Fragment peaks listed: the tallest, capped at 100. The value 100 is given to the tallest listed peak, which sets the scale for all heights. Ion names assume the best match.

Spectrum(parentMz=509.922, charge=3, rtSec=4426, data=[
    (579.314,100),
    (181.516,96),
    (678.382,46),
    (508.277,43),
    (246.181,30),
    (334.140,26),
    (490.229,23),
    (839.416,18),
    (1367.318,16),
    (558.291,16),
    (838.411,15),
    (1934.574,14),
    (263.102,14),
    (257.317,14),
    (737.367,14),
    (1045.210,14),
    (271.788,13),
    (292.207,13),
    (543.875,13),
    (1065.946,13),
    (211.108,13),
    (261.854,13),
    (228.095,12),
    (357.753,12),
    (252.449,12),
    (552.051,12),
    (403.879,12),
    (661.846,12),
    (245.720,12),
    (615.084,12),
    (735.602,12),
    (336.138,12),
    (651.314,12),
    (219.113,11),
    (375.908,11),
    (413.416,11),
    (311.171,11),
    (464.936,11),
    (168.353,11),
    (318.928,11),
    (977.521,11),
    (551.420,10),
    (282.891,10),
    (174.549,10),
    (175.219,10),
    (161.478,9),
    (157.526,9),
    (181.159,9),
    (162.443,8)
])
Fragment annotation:
y2 +VK: 246.18
y4 +FD: 508.28
y5 +A: 579.31
y6 +V: 678.38
y7 +C(cam): 838.41
b4: 490.23
b2-NH3: 211.11
int(AFD): 334.14
What it could be:
* LNFDLSC(cam)VAFDVK: 0.99
Elemental formula: C69H106N16O21S | Explained intensity: 34% | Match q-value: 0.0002 | Source protein: Flagellar radial spoke protein 1 (RSP1, Q27YU0) | Observed mass: 1526.744 Da | Stretches of unproven order: L1-D4, L5-S6, F10-D11, V12-K13

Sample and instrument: Source organism: Chlamydomonas reinhardtii. The study determines the structure of retrograde intraflagellar transport trains in Chlamydomonas cilia using cryo-electron tomography and in situ cross-linking mass spectrometry. Cilia from a temperature-sensitive dynein-2 mutant, shifted to the restrictive temperature to enrich retrograde trains, were cross-linked with DSSO during deciliation. Size-exclusion fractions of the digest were analysed by LC-MS in two independent preparations. Sample details: strain: CC-4422 (dhc1b-3, mt+); genotype: dhc1b-3 temperature-sensitive dynein-2 heavy chain mutant; material: cilia; treatment: 34 °C for 10 hours, in situ DSSO cross-linking; medium: Tris-acetate-phosphate (TAP); extract: DSSO cross-linked peptides, size exclusion chromatography fraction; fraction: SEC C4. Proteolysis was carried out with trypsin. For these measurements the instrument was Orbitrap Eclipse.